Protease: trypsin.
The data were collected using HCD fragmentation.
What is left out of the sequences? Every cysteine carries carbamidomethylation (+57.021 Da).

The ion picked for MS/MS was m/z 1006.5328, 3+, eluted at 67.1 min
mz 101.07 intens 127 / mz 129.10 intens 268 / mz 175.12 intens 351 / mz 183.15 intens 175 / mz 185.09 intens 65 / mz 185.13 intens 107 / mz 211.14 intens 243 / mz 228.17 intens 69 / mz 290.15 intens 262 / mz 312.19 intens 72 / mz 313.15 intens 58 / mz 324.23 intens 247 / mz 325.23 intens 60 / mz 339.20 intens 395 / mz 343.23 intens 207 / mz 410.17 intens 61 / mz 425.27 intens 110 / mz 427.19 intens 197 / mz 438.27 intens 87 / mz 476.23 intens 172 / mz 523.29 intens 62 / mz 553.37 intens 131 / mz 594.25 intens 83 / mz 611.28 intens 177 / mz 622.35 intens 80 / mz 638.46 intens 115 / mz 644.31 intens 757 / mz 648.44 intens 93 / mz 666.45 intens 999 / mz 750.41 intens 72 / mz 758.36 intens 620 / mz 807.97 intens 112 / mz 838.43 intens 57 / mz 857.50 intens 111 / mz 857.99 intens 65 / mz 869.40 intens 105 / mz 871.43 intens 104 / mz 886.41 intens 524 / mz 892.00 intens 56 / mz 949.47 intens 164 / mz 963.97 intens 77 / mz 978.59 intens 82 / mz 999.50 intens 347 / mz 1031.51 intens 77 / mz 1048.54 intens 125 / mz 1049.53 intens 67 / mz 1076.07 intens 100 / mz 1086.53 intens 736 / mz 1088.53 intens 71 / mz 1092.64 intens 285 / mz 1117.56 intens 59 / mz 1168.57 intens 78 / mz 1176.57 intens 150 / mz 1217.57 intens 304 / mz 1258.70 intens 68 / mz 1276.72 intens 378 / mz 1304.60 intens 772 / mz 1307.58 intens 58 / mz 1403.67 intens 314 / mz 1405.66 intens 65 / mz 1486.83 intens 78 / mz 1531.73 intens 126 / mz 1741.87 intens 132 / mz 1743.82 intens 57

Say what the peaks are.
[(101.07, "Imm-Q"), (175.12, "y1"), (183.15, "int PL-CO"), (185.09, "int PS"), (211.14, "int PL"), (290.15, "y2"), (312.19, "int ITP"), (313.15, "int PSQ"), (324.23, "int PLL"), (325.23, "b3-H2O"), (339.20, "int PLQ"), (343.23, "b3"), (425.27, "int ITPL"), (427.19, "int PSQN"), (438.27, "int PLQV"), (476.23, "y3"), (523.29, "int PSPLQ"), (553.37, "b5"), (611.28, "int PSQNPS"), (638.46, "a6"), (644.31, "y5"), (648.44, "b6-H2O"), (666.45, "b6"), (758.36, "y6"), (807.97, "b15²⁺"), (857.50, "b16²⁺"), (869.40, "y7-NH3"), (871.43, "y15²⁺"), (886.41, "y7"), (978.59, "b9"), (999.50, "y8"), (1086.53, "y9"), (1092.64, "b10"), (1176.57, "y21²⁺"), (1217.57, "y10"), (1276.72, "b12"), (1304.60, "y11"), (1403.67, "y12"), (1531.73, "y13"), (1741.87, "y15")]

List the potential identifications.
KITPLLPSQNPSPLQVSMSLQNPAWDR
Match probability: 99%
Runners-up: none found

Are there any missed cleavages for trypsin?
1, namely after K1.

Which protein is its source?
Testis-expressed protein 44 (TEX44, Q53QW1), residues 84 to 110.

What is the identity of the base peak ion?
Peak at m/z 666.45, assigned b6: the first 6 residues (KITPLL), charge 1+.